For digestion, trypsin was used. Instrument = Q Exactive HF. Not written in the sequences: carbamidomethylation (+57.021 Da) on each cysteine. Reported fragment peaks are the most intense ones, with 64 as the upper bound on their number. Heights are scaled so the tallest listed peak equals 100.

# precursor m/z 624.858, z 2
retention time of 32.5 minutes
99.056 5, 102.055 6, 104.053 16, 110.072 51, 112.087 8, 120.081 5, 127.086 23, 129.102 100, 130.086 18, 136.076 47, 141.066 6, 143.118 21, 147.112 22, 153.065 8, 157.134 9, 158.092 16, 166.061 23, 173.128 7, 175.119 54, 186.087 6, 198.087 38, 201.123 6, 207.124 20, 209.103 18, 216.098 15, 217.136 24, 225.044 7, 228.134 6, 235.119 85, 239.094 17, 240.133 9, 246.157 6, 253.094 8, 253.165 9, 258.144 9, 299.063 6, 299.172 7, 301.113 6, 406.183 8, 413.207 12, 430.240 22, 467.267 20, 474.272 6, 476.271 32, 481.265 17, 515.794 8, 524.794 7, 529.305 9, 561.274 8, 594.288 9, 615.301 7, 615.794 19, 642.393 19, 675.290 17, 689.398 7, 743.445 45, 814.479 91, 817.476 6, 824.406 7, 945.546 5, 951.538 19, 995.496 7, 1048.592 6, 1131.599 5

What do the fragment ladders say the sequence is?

The neutral mass calculated from the precursor m/z 624.858 and charge 2+ is 1247.701 Da.

y series from the C-terminal end, starting value H2O + H+ (19.018):
y1 175.119: +156.101 = R
y2 246.157: +71.038 = A
y4 430.240: +184.083 = possibly P + S (order not shown)
y5 529.305: +99.065 = V
y6 642.393: +113.088 = L/I
y7 743.445: +101.052 = T
y8 814.479: +71.034 = A
y9 951.538: +137.059 = H
y10 1048.592: +97.054 = P
Last y ion to MH+: 200.12 = possibly L/I + S, or T + V (order not shown)

So far the sequence reads [200.12]PHATLV[184.083]AR, with masses in place of the unread parts. Leu and Ile weigh the same, so both are written L.

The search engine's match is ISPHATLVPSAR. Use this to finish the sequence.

200.12 Da is IS, whose residues add up to 200.116.
184.083 Da is PS, whose residues add up to 184.085.
Its calculated mass is 1247.699 Da, and the precursor gives 1247.701.

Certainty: confident, 99%
Peak labels: {"175.119": "y1", "246.157": "y2", "430.240": "y4", "529.305": "y5", "642.393": "y6", "743.445": "y7", "814.479": "y8", "951.538": "y9", "476.271": "y9++", "1048.592": "y10", "524.794": "y10++", "201.123": "b2", "158.092": "y1-NH3", "467.267": "y9-H2O++", "515.794": "y10-H2O++", "173.128": "a2", "110.072": "immonium H", "112.087": "immonium R-NH3"}